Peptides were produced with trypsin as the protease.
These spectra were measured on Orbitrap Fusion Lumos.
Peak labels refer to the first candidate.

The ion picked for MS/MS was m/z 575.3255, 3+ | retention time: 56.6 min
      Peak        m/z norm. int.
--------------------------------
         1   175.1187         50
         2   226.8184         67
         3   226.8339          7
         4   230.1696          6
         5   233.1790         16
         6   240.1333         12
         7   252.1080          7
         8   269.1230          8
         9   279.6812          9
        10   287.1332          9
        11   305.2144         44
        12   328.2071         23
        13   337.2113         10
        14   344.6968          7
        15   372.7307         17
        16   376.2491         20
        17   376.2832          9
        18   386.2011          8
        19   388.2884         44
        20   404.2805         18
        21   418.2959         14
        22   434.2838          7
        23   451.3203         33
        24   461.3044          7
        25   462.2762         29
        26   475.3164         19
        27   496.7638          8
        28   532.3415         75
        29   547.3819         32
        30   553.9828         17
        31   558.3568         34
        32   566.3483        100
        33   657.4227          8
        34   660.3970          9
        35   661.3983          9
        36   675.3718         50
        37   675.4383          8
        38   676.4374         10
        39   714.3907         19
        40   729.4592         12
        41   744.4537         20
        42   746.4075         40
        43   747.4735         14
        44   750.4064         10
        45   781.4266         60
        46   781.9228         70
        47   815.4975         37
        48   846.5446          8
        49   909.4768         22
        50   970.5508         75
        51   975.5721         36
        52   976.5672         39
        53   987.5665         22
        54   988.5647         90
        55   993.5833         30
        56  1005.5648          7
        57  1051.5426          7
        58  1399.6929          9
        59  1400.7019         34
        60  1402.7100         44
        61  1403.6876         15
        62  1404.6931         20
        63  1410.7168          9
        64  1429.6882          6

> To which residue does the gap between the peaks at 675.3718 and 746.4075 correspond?
The residue matching the gap of 71.0357 is alanine (A), residue mass 71.0371.

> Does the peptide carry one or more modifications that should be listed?
Yes, a TMTpro tag on the N-terminus.

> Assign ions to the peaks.
175.1187 is y1; 305.2144 is whole tag; 376.2491 is b1; 475.3164 is b2; 558.3568 is b3-18; 675.3718 is y6; 744.4537 is b5; 746.4075 is y7; 815.4975 is b6; 909.4768 is y8; 1051.5426 is y10

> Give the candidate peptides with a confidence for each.
  [TMTpro]-AVTPAAYATGQTLR [firm]

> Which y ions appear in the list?
y1, y6, y7, y8 and y10.

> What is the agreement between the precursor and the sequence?
Theoretical m/z = 575.3269, thus error = -2.5 ppm.